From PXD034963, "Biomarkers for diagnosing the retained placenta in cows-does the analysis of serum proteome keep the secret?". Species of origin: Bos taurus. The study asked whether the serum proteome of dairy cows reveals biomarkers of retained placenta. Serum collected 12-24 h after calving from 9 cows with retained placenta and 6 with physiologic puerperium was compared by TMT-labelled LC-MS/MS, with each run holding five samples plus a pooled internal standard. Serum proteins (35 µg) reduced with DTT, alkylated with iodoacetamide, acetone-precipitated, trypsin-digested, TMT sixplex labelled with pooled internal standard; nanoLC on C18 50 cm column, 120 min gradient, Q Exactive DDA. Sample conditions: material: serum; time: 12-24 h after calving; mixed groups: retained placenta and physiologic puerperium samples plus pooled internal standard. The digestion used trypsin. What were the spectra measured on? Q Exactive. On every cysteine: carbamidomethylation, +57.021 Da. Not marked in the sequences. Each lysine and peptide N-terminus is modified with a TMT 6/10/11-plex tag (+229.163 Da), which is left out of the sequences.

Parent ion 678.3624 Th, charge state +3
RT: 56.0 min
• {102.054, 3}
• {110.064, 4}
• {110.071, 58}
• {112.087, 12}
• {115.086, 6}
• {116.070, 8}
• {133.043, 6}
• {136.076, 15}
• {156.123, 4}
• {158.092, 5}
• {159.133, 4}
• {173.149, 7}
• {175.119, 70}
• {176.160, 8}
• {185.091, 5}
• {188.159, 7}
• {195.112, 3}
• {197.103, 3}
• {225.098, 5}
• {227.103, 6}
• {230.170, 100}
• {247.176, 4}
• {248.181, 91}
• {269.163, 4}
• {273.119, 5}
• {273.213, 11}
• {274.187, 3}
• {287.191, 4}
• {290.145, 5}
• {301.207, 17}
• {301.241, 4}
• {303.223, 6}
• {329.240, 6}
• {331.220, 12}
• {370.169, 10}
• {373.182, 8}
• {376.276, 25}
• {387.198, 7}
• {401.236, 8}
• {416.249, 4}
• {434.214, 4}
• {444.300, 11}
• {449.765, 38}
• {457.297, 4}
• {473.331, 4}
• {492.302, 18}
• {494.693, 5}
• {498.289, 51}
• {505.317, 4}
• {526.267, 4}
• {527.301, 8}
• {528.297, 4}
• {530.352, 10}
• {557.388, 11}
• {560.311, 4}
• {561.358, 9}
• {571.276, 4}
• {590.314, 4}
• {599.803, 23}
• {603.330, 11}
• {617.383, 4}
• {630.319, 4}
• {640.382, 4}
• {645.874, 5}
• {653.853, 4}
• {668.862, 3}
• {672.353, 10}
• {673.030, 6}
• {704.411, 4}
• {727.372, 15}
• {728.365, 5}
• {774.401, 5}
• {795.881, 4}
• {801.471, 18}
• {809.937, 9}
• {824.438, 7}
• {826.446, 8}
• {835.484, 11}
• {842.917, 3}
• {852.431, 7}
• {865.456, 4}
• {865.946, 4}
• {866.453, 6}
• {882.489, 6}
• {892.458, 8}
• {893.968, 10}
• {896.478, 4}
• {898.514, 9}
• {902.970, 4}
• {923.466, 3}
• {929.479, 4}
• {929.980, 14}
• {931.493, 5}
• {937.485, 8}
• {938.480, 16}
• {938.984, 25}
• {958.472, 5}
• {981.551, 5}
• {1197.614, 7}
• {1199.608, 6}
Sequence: TLIYN(deam)SNNRPSGVPDR
ID confidence: 95%
Chemical formula: C84[13C]4H142N25[15N]O29 | Calculated mass: 2032.0541 Da | Precursor mass error: +5.6 ppm | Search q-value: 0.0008 | From protein: Ig-like domain-containing protein (A5PK72) | Measured neutral mass: 2032.065 Da | Order not shown by the fragments: Y4-N5, S6-R9, S11-G12
Peak annotations:
175.119	y1
290.145	y2
387.198	y3
630.319	y6
727.372	y7
599.803	y11++
331.220	b1
444.300	b2
557.388	b3
835.484	b5
653.853	b9++
774.401	b12++
929.980	b15++
158.092	y1-NH3
273.119	y2-NH3
370.169	y3-NH3
526.267	y5-NH3
865.456	y8-H2O
866.453	y8-NH3
842.917	y15-H2O++
303.223	a1
672.353	p-H2O+++
112.087	immonium R-NH3
136.076	immonium Y
230.170	tag ion